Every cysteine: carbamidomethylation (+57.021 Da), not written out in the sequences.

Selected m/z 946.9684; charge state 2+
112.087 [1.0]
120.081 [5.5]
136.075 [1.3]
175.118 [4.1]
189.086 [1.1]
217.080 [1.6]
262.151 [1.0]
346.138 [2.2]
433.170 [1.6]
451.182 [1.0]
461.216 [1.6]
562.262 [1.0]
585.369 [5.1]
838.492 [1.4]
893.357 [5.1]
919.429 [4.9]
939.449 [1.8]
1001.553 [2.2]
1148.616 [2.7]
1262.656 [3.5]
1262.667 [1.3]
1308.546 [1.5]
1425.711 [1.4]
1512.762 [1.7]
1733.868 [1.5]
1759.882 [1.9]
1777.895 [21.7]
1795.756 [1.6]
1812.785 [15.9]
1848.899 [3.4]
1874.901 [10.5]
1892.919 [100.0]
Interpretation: DTFSYNFYNRPILSR (confidence 0.90)
PTMs: none
Elemental formula: C87H125N23O25
Monoisotopic mass: 1891.9217 Da
Explained intensity: 76%
Residues whose order the peaks leave open: F3-S4, Y5-R10, P11-L13
Peaks accounted for: parent 1892.919; y14 1777.895; imm(F) 120.081; y5 585.369; y1 175.118; y9-NH3 1148.616; b3-H2O 346.138; y8-NH3 1001.553; y14-H2O 1759.882; y12-NH3 1512.762; b2 217.080; b4-H2O 433.170; b10 1308.546; y7-NH3 838.492; y11-NH3 1425.711; y10-NH3 1262.667; imm(Y) 136.075; a2 189.086; b4 451.182; y2 262.151; imm(R-NH3) 112.087

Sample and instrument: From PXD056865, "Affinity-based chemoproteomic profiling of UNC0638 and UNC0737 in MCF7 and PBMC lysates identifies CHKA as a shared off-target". Species of origin: Homo sapiens. Sample details: strain: peripheral blood mononuclear cells; material: whole cell lysate; extract: affinity pull-down on immobilised UNC0965 (biotinylated UNC0638). Peptides were produced with trypsin as the protease. Acquired on Q Exactive. Fragment m/z values are singly charged equivalents where a charge could be assigned, and as recorded otherwise.